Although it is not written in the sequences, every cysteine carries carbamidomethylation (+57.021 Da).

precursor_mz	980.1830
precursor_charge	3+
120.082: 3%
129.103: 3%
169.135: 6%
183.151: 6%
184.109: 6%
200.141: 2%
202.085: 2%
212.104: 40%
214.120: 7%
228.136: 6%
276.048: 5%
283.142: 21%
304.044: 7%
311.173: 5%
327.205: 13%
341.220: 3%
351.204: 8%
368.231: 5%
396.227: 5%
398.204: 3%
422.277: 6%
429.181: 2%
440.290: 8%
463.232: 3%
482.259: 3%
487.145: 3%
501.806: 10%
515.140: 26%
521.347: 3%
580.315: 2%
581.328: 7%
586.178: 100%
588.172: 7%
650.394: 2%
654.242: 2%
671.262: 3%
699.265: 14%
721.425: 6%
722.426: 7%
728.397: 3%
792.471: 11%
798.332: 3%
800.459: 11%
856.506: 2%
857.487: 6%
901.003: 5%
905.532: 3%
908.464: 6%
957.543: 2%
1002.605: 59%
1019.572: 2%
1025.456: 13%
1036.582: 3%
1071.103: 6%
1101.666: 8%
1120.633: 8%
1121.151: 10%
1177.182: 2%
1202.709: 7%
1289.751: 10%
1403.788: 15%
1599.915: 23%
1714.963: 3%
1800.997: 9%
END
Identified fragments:
| m/z | ion |
|---|---|
| 422.28 | y3 +FKK |
| 521.35 | y4 +V |
| 650.39 | y5 +E |
| 721.43 | y6 +A |
| 792.47 | y7 +A |
| 1002.61 | y9 +PI |
| 501.81 | y9++ |
| 1101.67 | y10 +V |
| 1202.71 | y11 +T |
| 1289.75 | y12 +S |
| 1403.79 | y13 +N |
| 1599.92 | y15 +PV |
| 800.46 | y15++ |
| 857.49 | y16++ +N |
| 1801.00 | y17 +S |
| 901.00 | y17++ |
| 957.54 | y18++ +I |
| 1071.10 | y20++ +NL |
| 1120.63 | y21++ +V |
| 1177.18 | y22++ +I |
| 515.14 | b4 |
| 586.18 | b5 +A |
| 699.27 | b6 +I |
| 798.33 | b7 +V |
| 1025.46 | b9 +NL |
| 129.10 | y1-H2O |
| 487.15 | a4 |
| 671.26 | a6 |
| 184.11 | NP-CO internal |
| 200.14 | NL-CO internal |
| 202.09 | SN internal |
| 212.10 | NP internal |
| 214.12 | VN internal |
| 228.14 | NL internal |
| 311.17 | NPV internal |
| 327.21 | IVN internal |
| 341.22 | NLI internal |
| 398.20 | SNPV internal |
| 440.29 | IVNL internal |
| 482.26 | PIAAE internal |
| 581.33 | PIAAEV internal |
| 120.08 | imm. F |
Potential peptides:
1) CCPN[Ammonia-loss]AIVNLISNPVNSTVPIAAEVFKK - more likely than not
Measured neutral mass: 2937.527 Da

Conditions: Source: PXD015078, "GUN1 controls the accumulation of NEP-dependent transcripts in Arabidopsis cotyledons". Sample organism: Arabidopsis thaliana. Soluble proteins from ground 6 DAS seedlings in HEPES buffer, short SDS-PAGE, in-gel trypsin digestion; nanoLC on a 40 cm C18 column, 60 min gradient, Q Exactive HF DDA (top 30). Conditions of this sample: strain: Col-0; genotype: wild type; material: seedlings (cotyledons); treatment: lincomycin; time: 6 days after sowing; extract: soluble protein fraction. The protease here was trypsin.